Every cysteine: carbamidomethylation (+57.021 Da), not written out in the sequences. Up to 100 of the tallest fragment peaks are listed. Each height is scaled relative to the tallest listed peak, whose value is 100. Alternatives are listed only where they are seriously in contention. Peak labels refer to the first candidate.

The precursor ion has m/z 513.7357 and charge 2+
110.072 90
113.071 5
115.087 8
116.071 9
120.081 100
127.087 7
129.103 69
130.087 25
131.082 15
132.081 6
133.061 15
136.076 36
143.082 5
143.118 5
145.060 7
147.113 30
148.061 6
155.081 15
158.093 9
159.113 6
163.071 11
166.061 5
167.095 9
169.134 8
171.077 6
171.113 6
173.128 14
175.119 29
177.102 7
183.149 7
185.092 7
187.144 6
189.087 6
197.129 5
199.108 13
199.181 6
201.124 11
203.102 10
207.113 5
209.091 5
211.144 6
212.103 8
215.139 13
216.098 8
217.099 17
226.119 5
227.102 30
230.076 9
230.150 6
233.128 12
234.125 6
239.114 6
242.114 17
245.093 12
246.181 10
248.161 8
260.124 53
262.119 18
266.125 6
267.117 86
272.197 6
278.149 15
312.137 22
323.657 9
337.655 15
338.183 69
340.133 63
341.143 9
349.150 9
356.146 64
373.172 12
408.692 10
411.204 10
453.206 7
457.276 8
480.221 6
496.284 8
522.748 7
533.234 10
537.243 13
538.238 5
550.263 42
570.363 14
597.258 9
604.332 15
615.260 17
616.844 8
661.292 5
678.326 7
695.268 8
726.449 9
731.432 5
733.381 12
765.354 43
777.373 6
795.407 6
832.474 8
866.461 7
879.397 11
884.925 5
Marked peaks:
120.08  Imm-F
136.08  Imm-Y
158.09  y1-NH3
175.12  y1
234.13  a2
245.09  b2-NH3
262.12  b2
338.18  y2
349.15  b3
453.21  y3
533.23  y4-NH3
550.26  y4
661.29  y5-NH3
678.33  y5
765.35  y6
879.40  y7
Sequences that fit:
- FNSQPDYR - confident, 99%
Mods: none
Calculated mass: 1025.4567 Da
Precursor mass error: +0.2 ppm
Bond coverage: 7 of 7
Source protein: Ketol-acid reductoisomerase, mitochondrial (ILV5, P06168)
Residues: 358-365
Neutral mass: 1025.457 Da
Termini: one end was not made by the enzyme
Order not fixed by the main ion series: none

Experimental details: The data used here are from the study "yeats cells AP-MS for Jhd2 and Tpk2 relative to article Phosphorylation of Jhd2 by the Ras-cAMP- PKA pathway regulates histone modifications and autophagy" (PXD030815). Species of origin: Saccharomyces cerevisiae. The sample: material: affinity-purified protein complexes from cell lysate; medium: YPD rich medium; time: grown to OD600 1.0; extract: anti-FLAG or IgG bead affinity purification, on-bead trypsin digest. Enzyme: trypsin. Run on Q Exactive HF, fragmented with HCD.